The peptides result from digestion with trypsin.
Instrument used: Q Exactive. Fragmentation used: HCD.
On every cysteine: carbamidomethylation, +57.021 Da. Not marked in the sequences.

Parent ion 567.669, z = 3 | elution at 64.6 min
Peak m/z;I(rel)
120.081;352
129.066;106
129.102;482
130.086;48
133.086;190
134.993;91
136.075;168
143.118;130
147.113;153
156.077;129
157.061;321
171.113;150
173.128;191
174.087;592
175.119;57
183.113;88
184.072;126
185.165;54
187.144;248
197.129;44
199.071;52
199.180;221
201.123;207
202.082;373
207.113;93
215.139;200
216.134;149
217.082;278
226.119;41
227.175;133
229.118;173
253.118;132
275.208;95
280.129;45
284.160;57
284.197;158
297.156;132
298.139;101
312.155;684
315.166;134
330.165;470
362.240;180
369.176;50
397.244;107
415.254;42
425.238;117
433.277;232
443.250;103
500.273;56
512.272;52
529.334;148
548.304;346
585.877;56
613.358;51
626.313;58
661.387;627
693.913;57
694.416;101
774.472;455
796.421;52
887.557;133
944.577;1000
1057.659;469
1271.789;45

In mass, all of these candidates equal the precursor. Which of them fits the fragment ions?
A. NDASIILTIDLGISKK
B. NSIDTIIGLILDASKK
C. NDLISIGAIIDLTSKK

B fits best.

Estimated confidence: 99%
Peak annotations: 944.58 (y9) | 312.16 (int IDT-H2O) | 661.39 (y6) | 174.09 (a2) | 129.10 (y1-H2O) | 330.17 (int IDT) | 1057.66 (y10) | 774.47 (y7) | 202.08 (b2) | 548.30 (y5) | 217.08 (int DT) | 187.14 (int TI-CO) | 433.28 (y4) | 199.18 (int II-CO) | 201.12 (int SI) | 215.14 (int TI) | 173.13 (int SI-CO) | 362.24 (y3) | 229.12 (int ID) | 284.20 (int IIG) | 147.11 (y1) | 171.11 (int IG) | 216.13 (int SK) | 529.33 (y10^2) | 315.17 (b3) | 887.56 (y8) | 227.18 (int II) | 297.16 (b3-H2O) | 143.12 (int IG-CO) | 184.07 (b2-H2O) | 443.25 (int IDTI) | 298.14 (b3-NH3) | 275.21 (y2) | 183.11 (int SI-H2O) | 626.31 (b6-H2O) | 693.91 (y13^2) | 585.88 (y11^2) | 199.07 (int DT-H2O) | 796.42 (b8-H2O) | 130.09 (y1-NH3) | 1271.79 (y12) | 197.13 (int TI-H2O)